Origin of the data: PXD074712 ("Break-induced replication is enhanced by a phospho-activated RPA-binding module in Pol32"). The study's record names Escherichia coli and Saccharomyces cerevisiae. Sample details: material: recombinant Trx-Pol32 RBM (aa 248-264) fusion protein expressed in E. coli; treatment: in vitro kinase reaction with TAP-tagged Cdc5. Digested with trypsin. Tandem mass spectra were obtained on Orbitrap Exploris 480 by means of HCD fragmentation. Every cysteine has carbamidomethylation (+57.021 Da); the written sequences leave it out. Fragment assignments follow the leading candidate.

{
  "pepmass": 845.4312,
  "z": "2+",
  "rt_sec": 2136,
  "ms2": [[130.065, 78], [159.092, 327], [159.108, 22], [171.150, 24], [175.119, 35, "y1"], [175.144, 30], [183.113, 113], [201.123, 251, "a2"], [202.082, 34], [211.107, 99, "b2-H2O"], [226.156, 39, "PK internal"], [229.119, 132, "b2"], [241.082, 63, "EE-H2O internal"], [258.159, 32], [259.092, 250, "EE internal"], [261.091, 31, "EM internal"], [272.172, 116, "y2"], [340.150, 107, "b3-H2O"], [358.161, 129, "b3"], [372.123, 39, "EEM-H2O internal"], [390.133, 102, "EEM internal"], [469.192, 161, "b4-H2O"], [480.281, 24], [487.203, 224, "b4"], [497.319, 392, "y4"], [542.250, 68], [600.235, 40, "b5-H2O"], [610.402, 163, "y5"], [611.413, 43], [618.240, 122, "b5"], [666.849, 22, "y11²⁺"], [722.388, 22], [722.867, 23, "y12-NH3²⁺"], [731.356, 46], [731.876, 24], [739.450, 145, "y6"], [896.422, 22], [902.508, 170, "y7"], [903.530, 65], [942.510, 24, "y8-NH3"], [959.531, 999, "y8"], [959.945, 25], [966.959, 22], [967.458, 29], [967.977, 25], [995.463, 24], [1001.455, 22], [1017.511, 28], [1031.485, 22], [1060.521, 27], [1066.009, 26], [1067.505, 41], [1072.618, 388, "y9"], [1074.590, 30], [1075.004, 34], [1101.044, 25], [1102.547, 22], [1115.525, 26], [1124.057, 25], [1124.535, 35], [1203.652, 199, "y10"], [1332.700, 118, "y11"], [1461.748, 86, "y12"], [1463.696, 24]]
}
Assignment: EVEEMIGYEIPKPR [0.99]
Chemical formula: C75H120N18O24S | Calculated monoisotopic mass: 1688.8444 Da | From protein: Phosphoenolpyruvate-dependent phosphotransferase system (ptsP, P37177) | Organism: Escherichia coli | Precursor neutral mass: 1688.848 Da | Order not shown by the fragments: E1-V2, P11-K12